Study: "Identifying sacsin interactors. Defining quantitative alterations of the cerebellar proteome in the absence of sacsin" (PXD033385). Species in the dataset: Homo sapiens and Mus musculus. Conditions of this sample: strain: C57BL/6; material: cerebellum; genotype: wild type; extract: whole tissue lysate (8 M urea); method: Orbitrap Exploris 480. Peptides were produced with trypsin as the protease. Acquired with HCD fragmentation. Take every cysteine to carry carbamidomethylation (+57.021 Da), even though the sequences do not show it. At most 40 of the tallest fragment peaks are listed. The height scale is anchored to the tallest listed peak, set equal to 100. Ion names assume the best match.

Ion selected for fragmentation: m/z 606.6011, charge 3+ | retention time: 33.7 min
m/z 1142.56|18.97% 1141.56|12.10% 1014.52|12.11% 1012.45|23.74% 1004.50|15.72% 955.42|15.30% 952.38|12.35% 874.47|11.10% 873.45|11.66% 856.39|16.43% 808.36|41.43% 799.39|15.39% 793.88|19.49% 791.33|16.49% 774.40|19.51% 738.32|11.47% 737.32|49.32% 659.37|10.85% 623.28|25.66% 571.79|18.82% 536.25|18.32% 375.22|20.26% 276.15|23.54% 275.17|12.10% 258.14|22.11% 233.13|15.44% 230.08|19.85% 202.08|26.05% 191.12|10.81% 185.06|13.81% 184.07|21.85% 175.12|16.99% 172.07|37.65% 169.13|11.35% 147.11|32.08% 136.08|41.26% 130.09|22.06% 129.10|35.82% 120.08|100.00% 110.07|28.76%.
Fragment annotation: 120.08: Imm-F | 136.08: Imm-Y | 172.07: b2 | 175.12: y1 | 184.07: NS-H2O internal | 202.08: NS internal | 536.25: y4 | 623.28: y5 | 737.32: y6 | 791.33: y7-NH3 | 808.36: y7 | 955.42: y8 | 1012.45: y9
Ranked matches:
#1 GNAGQTNYGFANSTMER [very strong]
Modifications: none; Calculated monoisotopic mass: 1816.7799 Da; Mass error: +0.9 ppm; Share of listed intensity explained: 48%; Backbone bonds with an ion: 8 of 16; Protein's organism: Mus musculus; Neutral mass: 1816.781 Da; Order taken from the database: G1-N2, A3-Y8, T14-E16
Probably co-isolated: NDGNCIHMVDNGIVEK/3 at m/z 605.61, with 147.11: y1 | 230.08: b2 | 276.15: y2 | 375.22: y3 | 659.37: y6 | 774.40: y7 | 1141.56: y10